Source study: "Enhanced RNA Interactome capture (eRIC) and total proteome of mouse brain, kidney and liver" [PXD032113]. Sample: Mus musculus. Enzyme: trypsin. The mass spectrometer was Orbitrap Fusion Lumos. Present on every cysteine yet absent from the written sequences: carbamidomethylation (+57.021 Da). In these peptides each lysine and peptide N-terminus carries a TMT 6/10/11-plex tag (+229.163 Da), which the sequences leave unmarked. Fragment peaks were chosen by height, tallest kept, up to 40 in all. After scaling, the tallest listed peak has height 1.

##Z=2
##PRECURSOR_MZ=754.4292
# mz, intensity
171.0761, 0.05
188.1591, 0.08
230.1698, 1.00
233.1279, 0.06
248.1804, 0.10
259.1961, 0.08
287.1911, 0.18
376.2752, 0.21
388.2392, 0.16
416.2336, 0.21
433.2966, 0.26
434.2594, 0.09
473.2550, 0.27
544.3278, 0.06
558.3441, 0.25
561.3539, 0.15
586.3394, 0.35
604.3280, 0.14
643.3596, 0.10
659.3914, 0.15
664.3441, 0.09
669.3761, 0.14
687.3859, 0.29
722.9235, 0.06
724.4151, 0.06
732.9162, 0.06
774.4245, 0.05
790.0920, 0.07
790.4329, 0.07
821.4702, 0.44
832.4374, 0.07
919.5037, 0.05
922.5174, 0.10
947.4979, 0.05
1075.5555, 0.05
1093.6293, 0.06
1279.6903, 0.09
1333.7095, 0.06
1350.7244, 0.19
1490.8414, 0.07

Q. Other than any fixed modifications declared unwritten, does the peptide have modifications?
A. No, none.

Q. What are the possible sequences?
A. GEGLTPYQGK
Match probability: 0.99

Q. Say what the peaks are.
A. 230.17 (whole tag), 259.20 (a1), 287.19 (b1), 376.28 (y1), 388.24 (a2), 416.23 (b2), 433.30 (y2), 473.26 (b3), 544.33 (y3-NH3), 558.34 (a4), 561.35 (y3), 586.34 (b4), 659.39 (a5), 669.38 (b5-H2O), 687.39 (b5), 724.42 (y4), 821.47 (y5), 919.50 (a7), 922.52 (y6), 947.50 (b7), 1075.56 (b8)

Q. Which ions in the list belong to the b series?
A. b1, b2, b3, b4, b5, b7 and b8.

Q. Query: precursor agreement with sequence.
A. -0.6 ppm, based on a calculated m/z of 754.4297.

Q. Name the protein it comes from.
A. Zinc finger CCHC domain-containing protein 24 (Zcchc24, B2RVL6), residues 154 to 163.

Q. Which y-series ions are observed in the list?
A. y1, y2, y3, y4, y5 and y6.